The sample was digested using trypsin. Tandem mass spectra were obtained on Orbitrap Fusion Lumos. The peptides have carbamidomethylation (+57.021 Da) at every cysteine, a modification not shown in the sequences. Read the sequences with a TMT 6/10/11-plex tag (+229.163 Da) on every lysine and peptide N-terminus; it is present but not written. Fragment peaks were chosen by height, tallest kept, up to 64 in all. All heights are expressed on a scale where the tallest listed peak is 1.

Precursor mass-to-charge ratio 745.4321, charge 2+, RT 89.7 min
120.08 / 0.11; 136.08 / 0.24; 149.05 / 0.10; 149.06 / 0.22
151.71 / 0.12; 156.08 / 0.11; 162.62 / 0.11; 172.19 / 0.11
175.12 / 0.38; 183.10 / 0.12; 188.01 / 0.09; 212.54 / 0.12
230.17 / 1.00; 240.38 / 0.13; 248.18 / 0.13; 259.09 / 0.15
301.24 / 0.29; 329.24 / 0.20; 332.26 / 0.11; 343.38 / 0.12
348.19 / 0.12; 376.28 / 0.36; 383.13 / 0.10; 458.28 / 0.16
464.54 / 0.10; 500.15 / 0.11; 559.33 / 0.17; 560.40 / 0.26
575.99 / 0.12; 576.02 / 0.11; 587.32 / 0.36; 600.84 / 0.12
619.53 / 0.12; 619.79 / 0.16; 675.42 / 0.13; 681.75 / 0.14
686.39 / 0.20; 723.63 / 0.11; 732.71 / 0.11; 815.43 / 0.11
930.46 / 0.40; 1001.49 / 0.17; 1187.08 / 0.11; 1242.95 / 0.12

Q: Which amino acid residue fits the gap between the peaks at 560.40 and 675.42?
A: A difference of 115.02 is observed; it matches aspartate (D), residue mass 115.03.

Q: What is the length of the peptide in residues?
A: The peptide has 9 residues.

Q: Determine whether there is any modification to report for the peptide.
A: No, nothing to report.

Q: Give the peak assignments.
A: 376.28 (y1) | 560.40 (y3) | 675.42 (y4) | 329.24 (b1) | 458.28 (b2) | 587.32 (b3) | 686.39 (b4) | 815.43 (b5) | 930.46 (b6) | 1001.49 (b7) | 301.24 (a1) | 559.33 (a3) | 230.17 (intact tag)

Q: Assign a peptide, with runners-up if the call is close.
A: VEEVEDAIK (confident)

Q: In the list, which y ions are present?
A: y1, y3 and y4.

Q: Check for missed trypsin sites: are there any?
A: None.